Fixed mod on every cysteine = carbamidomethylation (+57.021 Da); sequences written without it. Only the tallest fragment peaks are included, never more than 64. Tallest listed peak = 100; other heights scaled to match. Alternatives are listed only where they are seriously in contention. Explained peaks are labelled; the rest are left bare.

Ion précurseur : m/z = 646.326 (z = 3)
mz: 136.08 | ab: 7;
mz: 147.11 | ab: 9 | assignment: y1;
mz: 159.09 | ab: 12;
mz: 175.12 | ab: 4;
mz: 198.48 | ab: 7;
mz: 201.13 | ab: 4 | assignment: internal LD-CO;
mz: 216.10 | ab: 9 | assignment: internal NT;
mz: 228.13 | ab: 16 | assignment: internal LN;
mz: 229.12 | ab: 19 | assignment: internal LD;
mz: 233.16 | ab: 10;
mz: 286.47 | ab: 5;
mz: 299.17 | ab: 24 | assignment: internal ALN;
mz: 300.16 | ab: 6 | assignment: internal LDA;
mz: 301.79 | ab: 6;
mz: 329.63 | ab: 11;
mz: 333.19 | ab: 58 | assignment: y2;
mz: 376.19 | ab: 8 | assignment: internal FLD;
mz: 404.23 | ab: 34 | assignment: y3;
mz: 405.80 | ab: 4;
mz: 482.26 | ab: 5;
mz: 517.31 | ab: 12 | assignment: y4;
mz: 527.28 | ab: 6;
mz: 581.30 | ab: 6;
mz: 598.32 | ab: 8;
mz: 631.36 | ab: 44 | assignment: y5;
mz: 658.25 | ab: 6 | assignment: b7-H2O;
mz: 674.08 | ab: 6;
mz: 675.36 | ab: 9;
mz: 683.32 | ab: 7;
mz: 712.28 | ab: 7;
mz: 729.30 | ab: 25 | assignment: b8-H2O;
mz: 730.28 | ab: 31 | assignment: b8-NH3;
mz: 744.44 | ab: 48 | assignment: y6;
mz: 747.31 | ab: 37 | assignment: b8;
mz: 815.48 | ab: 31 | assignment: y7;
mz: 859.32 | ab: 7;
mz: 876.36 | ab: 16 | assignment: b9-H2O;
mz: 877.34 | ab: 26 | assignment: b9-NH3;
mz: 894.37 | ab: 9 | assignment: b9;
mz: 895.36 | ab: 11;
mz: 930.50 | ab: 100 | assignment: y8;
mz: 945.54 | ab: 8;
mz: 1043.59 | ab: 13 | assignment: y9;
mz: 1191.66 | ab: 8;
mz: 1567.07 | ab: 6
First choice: AGQGM[+15.9949]NTAFLDALNLAWK (prob. 0.99)
Elemental formula: C86H133N23O26S; Organism: Sordaria macrospora; Neutral mass: 1935.956 Da

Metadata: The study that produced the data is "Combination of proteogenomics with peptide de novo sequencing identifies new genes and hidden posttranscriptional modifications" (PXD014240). Sample origin: Sordaria macrospora. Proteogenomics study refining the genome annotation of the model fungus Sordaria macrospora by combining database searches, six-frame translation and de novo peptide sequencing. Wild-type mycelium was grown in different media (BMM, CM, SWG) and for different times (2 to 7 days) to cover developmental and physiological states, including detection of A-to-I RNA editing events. The sample: strain: R19027 (wild type); genotype: wild type; genome: PRJNA391581; material: mycelium; time: 7 days; medium: BMM liquid medium; method: trypsin digestion, pH 8. The digesting enzyme was trypsin.